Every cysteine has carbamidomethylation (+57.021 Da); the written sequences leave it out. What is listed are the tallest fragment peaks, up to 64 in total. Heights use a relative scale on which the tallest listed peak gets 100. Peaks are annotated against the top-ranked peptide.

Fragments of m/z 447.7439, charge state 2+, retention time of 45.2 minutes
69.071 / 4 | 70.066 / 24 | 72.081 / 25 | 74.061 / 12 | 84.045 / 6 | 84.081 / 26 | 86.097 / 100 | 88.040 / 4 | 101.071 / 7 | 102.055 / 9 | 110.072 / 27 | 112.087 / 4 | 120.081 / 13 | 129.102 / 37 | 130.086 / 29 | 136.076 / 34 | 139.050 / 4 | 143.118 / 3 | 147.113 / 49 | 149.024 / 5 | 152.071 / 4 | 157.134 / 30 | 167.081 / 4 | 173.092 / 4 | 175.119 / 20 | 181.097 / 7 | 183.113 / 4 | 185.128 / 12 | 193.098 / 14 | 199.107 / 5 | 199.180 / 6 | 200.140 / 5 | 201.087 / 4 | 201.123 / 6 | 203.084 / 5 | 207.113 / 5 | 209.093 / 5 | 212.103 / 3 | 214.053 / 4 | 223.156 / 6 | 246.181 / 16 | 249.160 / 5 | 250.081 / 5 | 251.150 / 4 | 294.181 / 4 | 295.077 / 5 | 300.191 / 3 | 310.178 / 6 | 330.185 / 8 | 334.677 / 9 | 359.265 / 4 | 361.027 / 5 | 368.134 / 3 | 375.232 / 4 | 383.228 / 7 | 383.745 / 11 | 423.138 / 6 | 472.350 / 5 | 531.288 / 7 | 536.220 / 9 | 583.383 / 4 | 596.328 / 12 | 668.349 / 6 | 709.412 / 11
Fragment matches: y1 +K at 147.11, y2 +V at 246.18, y3 +I at 359.27, y4 +L at 472.35, b2 +M(ox)M(ox) at 295.08, b3 +Q at 423.14, b4 +L at 536.22, y1-H2O at 129.10, y1-NH3 at 130.09, y5-NH3 at 583.38, immonium V at 72.08, immonium Q-NH3 at 84.05, immonium K-NH3 at 84.08, immonium L/I at 86.10, immonium Q at 101.07
Match: M(ox)M(ox)QLIVK
ID confidence: secure
Mass error: +2.0 ppm; Source protein: RRM domain-containing protein (hrpu-2, G4SPY0); Taxon: Caenorhabditis elegans

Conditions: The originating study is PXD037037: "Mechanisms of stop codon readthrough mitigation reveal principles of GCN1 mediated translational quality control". The study covers Caenorhabditis elegans and Homo sapiens. The proteins were cleaved with trypsin. For these measurements the instrument was Q Exactive HF and fragmentation was done by HCD.